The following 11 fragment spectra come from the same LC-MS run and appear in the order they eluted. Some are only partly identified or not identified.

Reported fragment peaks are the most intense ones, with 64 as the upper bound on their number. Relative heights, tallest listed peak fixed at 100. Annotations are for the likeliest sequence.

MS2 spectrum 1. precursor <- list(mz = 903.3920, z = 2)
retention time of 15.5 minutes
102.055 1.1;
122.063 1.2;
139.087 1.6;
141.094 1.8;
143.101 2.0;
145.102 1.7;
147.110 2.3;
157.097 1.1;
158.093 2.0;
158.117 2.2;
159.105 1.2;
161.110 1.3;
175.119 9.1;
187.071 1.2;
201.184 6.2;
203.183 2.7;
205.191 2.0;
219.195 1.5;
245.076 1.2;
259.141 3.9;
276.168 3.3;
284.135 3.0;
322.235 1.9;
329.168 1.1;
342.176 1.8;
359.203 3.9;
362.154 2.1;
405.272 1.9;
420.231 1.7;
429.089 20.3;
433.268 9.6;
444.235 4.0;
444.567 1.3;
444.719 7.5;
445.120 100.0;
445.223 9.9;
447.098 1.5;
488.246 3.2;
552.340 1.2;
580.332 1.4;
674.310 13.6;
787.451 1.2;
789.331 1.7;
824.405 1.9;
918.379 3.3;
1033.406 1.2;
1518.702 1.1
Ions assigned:
y1: 175.119
y2: 276.168
b1: 433.268
b2: 580.332
b4: 824.405
y1-NH3: 158.093
y2-NH3: 259.141
y3-CH4SO: 359.203
y4-CH4SO: 488.246
y6-CH4SO: 674.310
y7-CH4SO: 789.331
y8-CH4SO: 918.379
y9-CH4SO: 1033.406
a1: 405.272
a2: 552.340
imm(E): 102.055
Best hit: (itraq8)-QFEDEDGEEM(ox)TR
Match confidence: 0.90
PTMs: an iTRAQ 8-plex tag on the N-terminus and oxidation on M10; Chemical formula: C66[13C]7H112N19[15N]O31S; Intensity explained: 25%

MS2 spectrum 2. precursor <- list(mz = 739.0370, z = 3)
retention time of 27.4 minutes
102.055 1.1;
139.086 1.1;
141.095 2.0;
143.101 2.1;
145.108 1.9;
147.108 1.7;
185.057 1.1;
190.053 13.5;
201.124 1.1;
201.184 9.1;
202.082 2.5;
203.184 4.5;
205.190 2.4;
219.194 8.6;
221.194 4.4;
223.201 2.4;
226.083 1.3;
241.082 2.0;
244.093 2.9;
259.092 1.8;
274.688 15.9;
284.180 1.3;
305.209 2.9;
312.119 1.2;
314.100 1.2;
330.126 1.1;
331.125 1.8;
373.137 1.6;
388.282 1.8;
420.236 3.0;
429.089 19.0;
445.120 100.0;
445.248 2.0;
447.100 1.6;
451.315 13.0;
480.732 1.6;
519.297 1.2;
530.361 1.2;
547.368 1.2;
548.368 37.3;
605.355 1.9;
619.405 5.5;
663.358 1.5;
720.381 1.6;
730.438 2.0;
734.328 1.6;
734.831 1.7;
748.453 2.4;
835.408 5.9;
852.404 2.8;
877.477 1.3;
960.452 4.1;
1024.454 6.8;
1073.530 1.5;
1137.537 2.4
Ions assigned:
y1: 451.315
y2: 548.368
y2²⁺: 274.688
y3: 619.405
y4: 748.453
b1: 190.053
b4: 852.404
b6: 1024.454
b7: 1137.537
b10²⁺: 734.328
y2-H2O: 530.361
y4-H2O: 730.438
b2-CH4SO: 241.082
b6-CH4SO: 960.452
b7-CH4SO: 1073.530
internal EEA-H2O: 312.119
internal EEA: 330.126
internal SNE: 331.125
internal NEE: 373.137
internal DK(itraq8)G: 605.355
internal DDK(itraq8): 663.358
internal DDK(itraq8)G: 720.381
imm(E): 102.055
cleaved tag: 305.209
b10²⁺ 13C: 734.831
Best hit: (ac)-M(ox)DDK(itraq8)GDLSNEEAPK(itraq8)
Match confidence: 0.99
PTMs: acetylation on the N-terminus, oxidation on M1, an iTRAQ 8-plex tag on K4 and an iTRAQ 8-plex tag on K14; Chemical formula: C78[13C]14H151N23[15N]2O35S; Intensity explained: 40%

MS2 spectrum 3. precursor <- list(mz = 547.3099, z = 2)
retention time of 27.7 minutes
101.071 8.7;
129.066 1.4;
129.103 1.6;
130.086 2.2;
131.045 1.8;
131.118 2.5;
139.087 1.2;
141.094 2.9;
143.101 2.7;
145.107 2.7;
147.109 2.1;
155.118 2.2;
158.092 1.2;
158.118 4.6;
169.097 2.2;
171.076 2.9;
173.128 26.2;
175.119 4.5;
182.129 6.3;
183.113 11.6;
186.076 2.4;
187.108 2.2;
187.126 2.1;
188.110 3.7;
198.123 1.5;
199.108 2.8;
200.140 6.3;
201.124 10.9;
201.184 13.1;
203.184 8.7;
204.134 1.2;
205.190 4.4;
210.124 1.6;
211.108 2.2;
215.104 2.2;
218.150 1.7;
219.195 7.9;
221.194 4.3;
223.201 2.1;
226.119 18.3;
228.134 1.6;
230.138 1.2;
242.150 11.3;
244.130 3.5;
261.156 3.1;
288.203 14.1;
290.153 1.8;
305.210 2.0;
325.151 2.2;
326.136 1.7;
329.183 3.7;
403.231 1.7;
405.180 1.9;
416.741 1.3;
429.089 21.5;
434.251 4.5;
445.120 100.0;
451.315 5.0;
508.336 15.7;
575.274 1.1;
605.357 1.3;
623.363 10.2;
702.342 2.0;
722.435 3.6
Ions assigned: nothing assigned
Best hit: unassigned

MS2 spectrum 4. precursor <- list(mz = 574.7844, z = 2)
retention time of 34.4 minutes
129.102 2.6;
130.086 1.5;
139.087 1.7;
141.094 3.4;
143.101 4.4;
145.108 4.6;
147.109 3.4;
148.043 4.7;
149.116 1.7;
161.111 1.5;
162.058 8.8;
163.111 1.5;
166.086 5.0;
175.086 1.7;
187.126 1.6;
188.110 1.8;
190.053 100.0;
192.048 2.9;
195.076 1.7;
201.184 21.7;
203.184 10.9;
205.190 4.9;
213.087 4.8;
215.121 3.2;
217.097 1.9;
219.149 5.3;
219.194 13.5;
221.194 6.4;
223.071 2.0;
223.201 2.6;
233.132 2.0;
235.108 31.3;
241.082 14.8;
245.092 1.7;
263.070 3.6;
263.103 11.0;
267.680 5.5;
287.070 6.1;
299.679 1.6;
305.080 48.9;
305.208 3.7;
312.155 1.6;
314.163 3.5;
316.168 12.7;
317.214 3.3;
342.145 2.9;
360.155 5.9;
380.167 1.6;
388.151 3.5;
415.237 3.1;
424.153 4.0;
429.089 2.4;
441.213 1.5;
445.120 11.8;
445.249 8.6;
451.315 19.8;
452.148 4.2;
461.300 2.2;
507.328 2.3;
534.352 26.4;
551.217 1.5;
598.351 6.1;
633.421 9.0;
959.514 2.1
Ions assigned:
y4: 445.249
y10: 959.514
b1: 190.053
b3: 360.155
y2-NH3: 215.121
b3-H2O: 342.145
a1: 162.058
Best hit: (ac)-M(ox)AVAAMAGRGR
Match confidence: 0.90
PTMs: acetylation on the N-terminus and oxidation on M1; Chemical formula: C45H81N17O14S2; Intensity explained: 26%

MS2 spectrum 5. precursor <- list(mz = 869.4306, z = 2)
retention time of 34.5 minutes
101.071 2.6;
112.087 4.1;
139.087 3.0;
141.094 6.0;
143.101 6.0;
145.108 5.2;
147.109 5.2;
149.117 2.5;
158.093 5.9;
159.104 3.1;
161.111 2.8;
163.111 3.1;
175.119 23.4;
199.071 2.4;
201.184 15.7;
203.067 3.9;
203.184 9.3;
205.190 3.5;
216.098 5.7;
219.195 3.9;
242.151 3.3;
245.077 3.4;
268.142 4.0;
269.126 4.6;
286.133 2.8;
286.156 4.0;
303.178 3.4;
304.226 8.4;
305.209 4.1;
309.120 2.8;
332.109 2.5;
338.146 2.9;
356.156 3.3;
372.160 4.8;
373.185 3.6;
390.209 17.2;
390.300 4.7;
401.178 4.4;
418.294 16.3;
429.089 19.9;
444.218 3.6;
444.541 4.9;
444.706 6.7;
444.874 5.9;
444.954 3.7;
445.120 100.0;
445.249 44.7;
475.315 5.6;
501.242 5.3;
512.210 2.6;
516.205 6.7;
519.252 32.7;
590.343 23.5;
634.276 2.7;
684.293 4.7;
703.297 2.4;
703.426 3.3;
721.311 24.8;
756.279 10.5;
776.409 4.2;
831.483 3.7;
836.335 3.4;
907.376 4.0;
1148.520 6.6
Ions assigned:
y1: 175.119
y2: 303.178
y3: 390.209
y4: 519.252
y5: 634.276
y6: 721.311
y7: 836.335
y8: 907.376
y10: 1148.520
b1: 418.294
b2: 475.315
b3: 590.343
b4: 703.426
b5: 831.483
y1-NH3: 158.093
y2-NH3: 286.156
y3-NH3: 373.185
y4-H2O: 501.242
y6-H2O: 703.297
a1: 390.300
internal SDE: 332.109
imm(Q): 101.071
imm(R-NH3): 112.087
cleaved tag: 305.209
Best hit: (itraq8)-LGDLQADSDESQR
Match confidence: 0.99
PTMs: an iTRAQ 8-plex tag on the N-terminus; Chemical formula: C63[13C]7H116N21[15N]O29; Intensity explained: 38%

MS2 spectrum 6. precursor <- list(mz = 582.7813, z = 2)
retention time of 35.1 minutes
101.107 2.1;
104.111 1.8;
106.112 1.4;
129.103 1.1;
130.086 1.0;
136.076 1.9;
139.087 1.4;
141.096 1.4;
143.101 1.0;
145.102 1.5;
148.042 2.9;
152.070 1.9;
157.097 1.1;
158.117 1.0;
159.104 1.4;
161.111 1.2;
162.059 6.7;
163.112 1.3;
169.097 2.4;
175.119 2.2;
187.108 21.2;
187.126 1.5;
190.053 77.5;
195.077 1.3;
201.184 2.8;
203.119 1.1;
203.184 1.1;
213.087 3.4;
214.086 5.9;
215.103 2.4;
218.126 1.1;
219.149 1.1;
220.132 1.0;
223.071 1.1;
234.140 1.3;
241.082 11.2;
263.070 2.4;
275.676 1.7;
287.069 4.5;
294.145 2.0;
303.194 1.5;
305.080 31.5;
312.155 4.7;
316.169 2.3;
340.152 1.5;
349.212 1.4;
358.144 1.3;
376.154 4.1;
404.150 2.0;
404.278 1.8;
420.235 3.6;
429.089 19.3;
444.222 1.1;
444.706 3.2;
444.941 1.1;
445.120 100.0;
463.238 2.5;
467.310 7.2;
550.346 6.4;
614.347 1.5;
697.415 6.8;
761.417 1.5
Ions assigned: nothing assigned
Best hit: no confident match

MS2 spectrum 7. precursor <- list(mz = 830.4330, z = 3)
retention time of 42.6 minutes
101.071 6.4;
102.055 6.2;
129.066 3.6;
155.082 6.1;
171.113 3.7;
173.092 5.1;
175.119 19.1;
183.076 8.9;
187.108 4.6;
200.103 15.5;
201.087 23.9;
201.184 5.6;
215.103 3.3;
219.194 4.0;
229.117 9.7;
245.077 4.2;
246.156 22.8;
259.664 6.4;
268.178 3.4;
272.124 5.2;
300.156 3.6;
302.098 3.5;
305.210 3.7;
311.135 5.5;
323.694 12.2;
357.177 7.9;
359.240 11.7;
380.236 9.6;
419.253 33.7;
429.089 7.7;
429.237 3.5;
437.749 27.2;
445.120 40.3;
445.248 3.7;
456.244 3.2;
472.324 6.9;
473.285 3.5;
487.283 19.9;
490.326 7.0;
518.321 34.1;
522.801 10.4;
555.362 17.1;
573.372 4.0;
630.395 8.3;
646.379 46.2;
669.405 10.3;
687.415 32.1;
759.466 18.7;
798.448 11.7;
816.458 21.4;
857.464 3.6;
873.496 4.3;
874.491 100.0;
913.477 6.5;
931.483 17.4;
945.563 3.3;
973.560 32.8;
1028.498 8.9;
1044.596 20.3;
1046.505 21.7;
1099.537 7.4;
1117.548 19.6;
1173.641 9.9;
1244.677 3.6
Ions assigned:
y1: 175.119
y2: 246.156
y3: 359.240
y4: 472.324
y5: 573.372
y6: 630.395
y7: 687.415
y8: 816.458
y9: 931.483
y10: 1046.505
y11: 1117.548
b1: 419.253
b2: 518.321
b3: 646.379
b4: 759.466
b5: 874.491
b6: 973.560
b7: 1044.596
b8: 1173.641
b9: 1244.677
y5-H2O: 555.362
y7-H2O: 669.405
y8-H2O: 798.448
y9-H2O: 913.477
y10-H2O: 1028.498
y11-H2O: 1099.537
b5-NH3: 857.464
a2: 490.326
a6: 945.563
internal VA: 171.113
internal AE-CO: 173.092
internal AE-H2O: 183.076
internal DV-CO: 187.108
internal AQ: 200.103
internal AE: 201.087
internal DV: 215.103
internal LD: 229.117
internal DE: 245.077
internal AEA: 272.124
internal VAE: 300.156
internal ADD: 302.098
internal QLD: 357.177
internal VQLD: 456.244
imm(Q): 101.071
imm(E): 102.055
cleaved tag: 305.210
Best hit: (itraq8)-NVQLDVAEAQADDEGGTLIAR
Match confidence: 0.99
PTMs: an iTRAQ 8-plex tag on the N-terminus; Chemical formula: C97[13C]7H173N30[15N]O39; Intensity explained: 79%

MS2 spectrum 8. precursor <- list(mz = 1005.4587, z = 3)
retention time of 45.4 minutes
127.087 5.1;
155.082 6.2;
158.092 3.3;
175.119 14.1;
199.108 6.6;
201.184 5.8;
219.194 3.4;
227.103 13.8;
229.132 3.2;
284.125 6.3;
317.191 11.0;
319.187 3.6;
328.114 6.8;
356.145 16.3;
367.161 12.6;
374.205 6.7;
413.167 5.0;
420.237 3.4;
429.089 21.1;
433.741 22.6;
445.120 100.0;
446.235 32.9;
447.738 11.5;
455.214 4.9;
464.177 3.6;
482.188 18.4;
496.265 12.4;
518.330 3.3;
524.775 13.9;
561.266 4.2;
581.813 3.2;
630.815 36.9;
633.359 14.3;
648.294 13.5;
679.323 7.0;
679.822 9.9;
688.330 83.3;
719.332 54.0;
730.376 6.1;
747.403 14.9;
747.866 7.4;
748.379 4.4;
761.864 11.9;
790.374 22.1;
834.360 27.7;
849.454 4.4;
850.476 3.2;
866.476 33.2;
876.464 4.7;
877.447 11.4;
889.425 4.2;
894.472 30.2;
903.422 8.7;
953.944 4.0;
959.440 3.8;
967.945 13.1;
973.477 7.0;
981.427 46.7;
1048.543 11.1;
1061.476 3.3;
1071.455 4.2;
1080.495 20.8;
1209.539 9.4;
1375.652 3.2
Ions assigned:
y1: 175.119
y3: 317.191
y4: 446.235
y5: 561.266
y6: 648.294
y7: 719.332
y8: 834.360
y9: 981.427
y10: 1080.495
y11: 1209.539
b2: 518.330
b3: 633.359
b4: 747.403
b4²⁺: 374.205
b5: 894.472
b5²⁺: 447.738
b6²⁺: 496.265
b7: 1048.543
b7²⁺: 524.775
b9²⁺: 630.815
b10: 1375.652
b10²⁺: 688.330
b11²⁺: 761.864
b12²⁺: 790.374
b14²⁺: 903.422
b15²⁺: 967.945
y1-NH3: 158.092
y2-NH3: 229.132
b4-NH3: 730.376
b5-H2O: 876.464
b5-NH3: 877.447
b10-H2O²⁺: 679.323
b10-NH3²⁺: 679.822
b15-NH3²⁺: 959.440
a5: 866.476
internal PG-CO: 127.087
internal PG: 155.082
internal PE-CO: 199.108
internal PE: 227.103
internal GPE: 284.125
internal PDD: 328.114
internal PEE: 356.145
internal PGPD: 367.161
internal GPEE: 413.167
internal PEEV: 455.214
internal PGPDD: 482.188
Best hit: (itraq8)-GRDNFPGPDDFGPEEVFDASDEAAR
Match confidence: 0.99
PTMs: an iTRAQ 8-plex tag on the N-terminus; Chemical formula: C123[13C]7H188N35[15N]O47; Intensity explained: 77%

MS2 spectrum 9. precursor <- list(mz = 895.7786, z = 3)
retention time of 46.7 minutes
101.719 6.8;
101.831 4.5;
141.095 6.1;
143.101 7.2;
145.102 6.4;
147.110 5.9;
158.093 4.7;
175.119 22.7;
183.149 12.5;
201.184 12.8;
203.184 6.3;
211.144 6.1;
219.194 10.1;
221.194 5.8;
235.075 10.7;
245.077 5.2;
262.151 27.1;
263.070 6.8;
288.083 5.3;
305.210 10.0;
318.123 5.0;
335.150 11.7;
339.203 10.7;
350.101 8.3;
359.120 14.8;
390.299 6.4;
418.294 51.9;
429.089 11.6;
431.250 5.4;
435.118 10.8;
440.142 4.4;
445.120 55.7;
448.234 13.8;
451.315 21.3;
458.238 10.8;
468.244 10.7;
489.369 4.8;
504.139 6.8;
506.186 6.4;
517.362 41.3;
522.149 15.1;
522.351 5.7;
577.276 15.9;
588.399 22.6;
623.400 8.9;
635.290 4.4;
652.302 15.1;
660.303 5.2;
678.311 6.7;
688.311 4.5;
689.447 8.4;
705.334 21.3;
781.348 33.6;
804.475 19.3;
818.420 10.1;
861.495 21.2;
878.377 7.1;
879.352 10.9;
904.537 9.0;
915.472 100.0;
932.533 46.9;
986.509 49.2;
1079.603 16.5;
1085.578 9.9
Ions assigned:
y1: 175.119
y2: 335.150
y3: 448.234
y4: 577.276
y5: 705.334
y6: 818.420
y7: 915.472
y7²⁺: 458.238
y8: 986.509
y9: 1085.578
b1: 418.294
b2: 517.362
b3: 588.399
b4: 689.447
b5: 804.475
b6: 861.495
b7: 932.533
b8: 1079.603
y1-NH3: 158.093
y2-NH3: 318.123
y5-NH3: 688.311
y12-NH3²⁺: 678.311
a1: 390.299
a2: 489.369
a7: 904.537
internal PL-CO: 183.149
internal PL: 211.144
internal SM(ox): 235.075
internal M(ox)D: 263.070
internal DGD: 288.083
internal PLQ: 339.203
internal SM(ox)D: 350.101
internal M(ox)DGD: 435.118
internal PLQE: 468.244
cleaved tag: 305.210
Best hit: (itraq8)-LVATDGAFSM(ox)DGDVAPLQEIC(cam)R
Match confidence: 0.99
PTMs: an iTRAQ 8-plex tag on the N-terminus, oxidation on M10 and carbamidomethylation on C21; Chemical formula: C107[13C]7H185N30[15N]O39S2; Intensity explained: 65%

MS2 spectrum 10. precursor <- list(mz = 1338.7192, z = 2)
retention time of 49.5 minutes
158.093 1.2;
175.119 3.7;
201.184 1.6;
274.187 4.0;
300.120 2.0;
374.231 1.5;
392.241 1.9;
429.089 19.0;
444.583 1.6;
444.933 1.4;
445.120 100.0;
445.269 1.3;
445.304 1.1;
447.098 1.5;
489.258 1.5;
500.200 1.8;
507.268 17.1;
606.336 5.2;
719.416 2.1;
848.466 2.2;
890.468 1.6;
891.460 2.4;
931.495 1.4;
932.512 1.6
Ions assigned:
y1: 175.119
y2: 274.187
y8: 890.468
b1: 392.241
b2: 507.268
b3: 606.336
b4: 719.416
b5: 848.466
y1-NH3: 158.093
b2-H2O: 489.258
b6-H2O: 931.495
internal PSD: 300.120
internal PSDEA: 500.200
b6-H2O 13C: 932.512
Best hit: (itraq8)-SDVLETVVLINPSDEAVSTEVR
Match confidence: 0.90
PTMs: an iTRAQ 8-plex tag on the N-terminus; Chemical formula: C108[13C]7H194N29[15N]O42; Intensity explained: 26%

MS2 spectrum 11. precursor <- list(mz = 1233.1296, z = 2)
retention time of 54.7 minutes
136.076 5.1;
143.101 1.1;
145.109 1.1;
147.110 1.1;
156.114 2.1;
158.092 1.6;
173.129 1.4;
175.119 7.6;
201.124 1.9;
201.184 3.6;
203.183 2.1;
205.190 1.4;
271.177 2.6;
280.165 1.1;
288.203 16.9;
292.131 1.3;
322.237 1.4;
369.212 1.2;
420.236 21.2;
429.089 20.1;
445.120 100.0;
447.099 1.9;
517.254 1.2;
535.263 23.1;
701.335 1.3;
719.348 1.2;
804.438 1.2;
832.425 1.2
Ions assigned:
y1: 175.119
y2: 288.203
b1: 420.236
b2: 535.263
b4: 719.348
b5: 832.425
y1-NH3: 158.092
y2-NH3: 271.177
b2-H2O: 517.254
b4-H2O: 701.335
a5: 804.438
internal PSLA: 369.212
imm(Y): 136.076
Best hit: (itraq8)-DDPSLAAYYQSLFSLSDLR
Match confidence: 0.90
PTMs: an iTRAQ 8-plex tag on the N-terminus; Chemical formula: C104[13C]7H169N26[15N]O36; Intensity explained: 38%

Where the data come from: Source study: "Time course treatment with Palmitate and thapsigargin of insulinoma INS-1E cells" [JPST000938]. organism=Rattus rattus. Enzyme used for proteolysis: trypsin. Which instrument and fragmentation? LTQ Orbitrap Velos and HCD.